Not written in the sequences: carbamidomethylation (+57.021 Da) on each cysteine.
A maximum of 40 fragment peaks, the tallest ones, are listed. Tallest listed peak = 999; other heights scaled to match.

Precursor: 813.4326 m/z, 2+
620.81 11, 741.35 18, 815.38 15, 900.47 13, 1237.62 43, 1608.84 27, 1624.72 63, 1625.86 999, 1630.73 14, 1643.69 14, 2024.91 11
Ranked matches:
- RVGAENVAIVEPSER (prob. 60%)
Measured neutral mass: 1624.851 Da
Peak identities: 1625.86 parent; 900.47 y8

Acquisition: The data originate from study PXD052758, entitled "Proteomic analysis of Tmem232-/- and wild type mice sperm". The material is from Mus musculus. Recorded for this sample: material: sperm from caudal epididymis; time: 8 weeks old; multiplexed genotypes: Tmem232 knockout and wild type. Cleavage enzyme: trypsin. Tandem mass spectra were obtained on timsTOF Pro. The peak lists were processed by MaxQuant, which moves fragments of known charge to their 1+ m/z.